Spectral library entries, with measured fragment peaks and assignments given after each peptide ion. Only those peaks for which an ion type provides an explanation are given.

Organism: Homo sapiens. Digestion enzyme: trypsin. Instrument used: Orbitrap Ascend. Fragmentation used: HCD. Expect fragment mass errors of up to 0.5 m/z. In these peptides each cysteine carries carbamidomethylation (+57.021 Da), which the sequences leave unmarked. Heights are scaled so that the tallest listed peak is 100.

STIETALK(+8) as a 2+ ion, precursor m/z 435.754
137.10/53 <y1-18>
155.08/44 <y1>
161.11/33 <a2>
189.11/21 <b2>
268.16/28 <y2>
284.11/37 <b3-18>
339.25/21 <y3>
426.76/20 <parent-18^2>
440.22/56 <y4>
569.37/72 <y5>
603.32/20 <b6>
682.49/100 <y6>
Conf.: 0.99

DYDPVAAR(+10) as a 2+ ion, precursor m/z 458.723
136.08/14 <Imm-Y>
167.04/3 <y1-18>
185.15/10 <y1>
251.03/67 <a2>
256.11/3 <y2>
262.10/13 <y5^2 or b2-17>
279.11/9 <b2>
309.16/4 <y3-18>
327.20/16 <y3>
394.17/3 <b3>
426.31/10 <y4>
505.36/6 <y5-18>
523.34/100 <y5>
524.19/4 <y5 13C>
638.38/22 <y6>
Conf.: 0.99

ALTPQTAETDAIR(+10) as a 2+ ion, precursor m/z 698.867
157.07/18 <a2>
185.10/26 <y1 or b2>
369.21/29 <y3>
547.39/32 <y10-18^2>
556.28/62 <y10^2>
585.29/12 <y5>
606.88/13 <y11^2>
689.91/100 <parent-18^2>
714.42/16 <y6>
784.42/12 <a8>
785.42/54 <y7>
786.44/29 <y7 13C>
886.50/50 <y8>
1014.51/12 <y9>
1111.55/59 <y10>
Conf.: 0.99

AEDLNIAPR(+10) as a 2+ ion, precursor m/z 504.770
173.07/51 <a2>
185.14/100 <y1>
201.12/41 <b2>
353.23/52 <y3>
466.32/47 <y4>
580.35/67 <y5>
656.38/61 <b6>
693.48/40 <y6>
808.49/73 <y7>
Conf.: 0.99

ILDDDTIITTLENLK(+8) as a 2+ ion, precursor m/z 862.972
199.11/72 <a2>
227.10/37 <b2>
511.25/37 <y4>
624.36/33 <y5>
655.41/47 <b6-18>
725.45/44 <y6>
786.32/33 <b7>
826.55/97 <y7>
939.56/100 <y8>
1052.66/56 <y9>
1498.80/71 <y13>
Conf.: 0.99